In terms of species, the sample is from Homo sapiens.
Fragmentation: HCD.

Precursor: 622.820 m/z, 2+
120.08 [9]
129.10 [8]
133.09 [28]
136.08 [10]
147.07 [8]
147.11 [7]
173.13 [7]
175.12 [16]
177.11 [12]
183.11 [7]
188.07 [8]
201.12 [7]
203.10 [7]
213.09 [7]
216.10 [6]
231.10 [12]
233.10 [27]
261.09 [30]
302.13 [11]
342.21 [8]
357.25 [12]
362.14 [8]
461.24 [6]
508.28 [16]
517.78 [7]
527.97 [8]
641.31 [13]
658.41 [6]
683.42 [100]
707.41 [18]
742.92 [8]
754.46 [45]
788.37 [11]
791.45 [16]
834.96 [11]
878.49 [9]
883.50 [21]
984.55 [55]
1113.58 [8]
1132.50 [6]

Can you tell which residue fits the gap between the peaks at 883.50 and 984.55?
The distance between the peaks is 101.05, which fits the residue mass of threonine (T), 101.05.

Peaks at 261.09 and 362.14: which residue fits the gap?
Observed difference: 101.05. Matching residue: threonine (T). Residue mass: 101.05.

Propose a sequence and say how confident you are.
METEAPLQVAR
Confidence: high, 99%

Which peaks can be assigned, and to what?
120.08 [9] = unknown
129.10 [8] = unknown
133.09 [28] = unknown
136.08 [10] = unknown
147.07 [8] = unknown
147.11 [7] = unknown
173.13 [7] = unknown
175.12 [16] = y1
177.11 [12] = unknown
183.11 [7] = unknown
188.07 [8] = unknown
201.12 [7] = unknown
203.10 [7] = internal-ET-CO
213.09 [7] = internal-ET-H2O
216.10 [6] = unknown
231.10 [12] = internal-ET
233.10 [27] = a2
261.09 [30] = b2
302.13 [11] = internal-TEA
342.21 [8] = y6++
357.25 [12] = unknown
362.14 [8] = b3
461.24 [6] = unknown
508.28 [16] = unknown
517.78 [7] = unknown
527.97 [8] = unknown
641.31 [13] = unknown
658.41 [6] = unknown
683.42 [100] = y6
707.41 [18] = unknown
742.92 [8] = unknown
754.46 [45] = y7
788.37 [11] = unknown
791.45 [16] = unknown
834.96 [11] = unknown
878.49 [9] = unknown
883.50 [21] = y8
984.55 [55] = y9
1113.58 [8] = y10
1132.50 [6] = unknown

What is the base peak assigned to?
At m/z 683.42: y6, corresponding to the last 6 residues (PLQVAR), charge 1+.

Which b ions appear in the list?
b2 and b3.

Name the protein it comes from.
Tektin-3 (TEKT3, Q9BXF9), residues 186 to 196.